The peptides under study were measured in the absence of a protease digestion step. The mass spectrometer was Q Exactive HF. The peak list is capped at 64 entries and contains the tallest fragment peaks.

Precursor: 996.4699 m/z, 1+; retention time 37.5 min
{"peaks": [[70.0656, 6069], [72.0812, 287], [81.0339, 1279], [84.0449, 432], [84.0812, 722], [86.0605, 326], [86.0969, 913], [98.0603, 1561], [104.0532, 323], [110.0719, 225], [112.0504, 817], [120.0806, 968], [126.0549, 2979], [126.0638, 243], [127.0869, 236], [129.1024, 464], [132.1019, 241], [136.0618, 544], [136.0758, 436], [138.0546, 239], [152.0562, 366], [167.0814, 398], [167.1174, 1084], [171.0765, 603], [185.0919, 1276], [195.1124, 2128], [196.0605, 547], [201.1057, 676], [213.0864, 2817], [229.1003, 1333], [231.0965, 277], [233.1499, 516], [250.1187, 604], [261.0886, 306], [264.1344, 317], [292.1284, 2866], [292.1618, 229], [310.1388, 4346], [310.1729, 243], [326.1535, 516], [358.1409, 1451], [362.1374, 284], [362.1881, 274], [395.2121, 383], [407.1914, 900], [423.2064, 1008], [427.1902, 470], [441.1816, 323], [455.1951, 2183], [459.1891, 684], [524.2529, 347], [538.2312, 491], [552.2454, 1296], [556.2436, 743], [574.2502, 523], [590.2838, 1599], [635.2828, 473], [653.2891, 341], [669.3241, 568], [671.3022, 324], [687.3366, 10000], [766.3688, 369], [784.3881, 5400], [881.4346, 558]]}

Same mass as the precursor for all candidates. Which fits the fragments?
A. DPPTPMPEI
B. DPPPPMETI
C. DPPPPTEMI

B fits best. Looking at matched b and y ions, we get 6 for A, 11 for B and 8 for C.

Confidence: 99%
Peak labels: 132.1019 [y1], 233.1499 [y2], 362.1881 [y3], 590.2838 [y5], 687.3366 [y6], 784.3881 [y7], 881.4346 [y8], 213.0864 [b2], 310.1388 [b3], 407.1914 [b4], 635.2828 [b6], 669.3241 [y6-H2O], 185.0919 [a2], 167.1174 [int. PP-CO], 195.1124 [int. PP], 201.1057 [int. PM-CO], 229.1003 [int. PM], 231.0965 [int. ET], 261.0886 [int. ME], 326.1535 [int. PPM], 358.1409 [int. PME], 362.1374 [int. MET], 423.2064 [int. PPPM], 455.1951 [int. PPME], 459.1891 [int. PMET], 552.2454 [int. PPPME], 556.2436 [int. PPMET], 70.0656 [imm(P)], 84.0449 [imm(E-H2O)], 86.0969 [imm(L/I)], 104.0532 [imm(M)]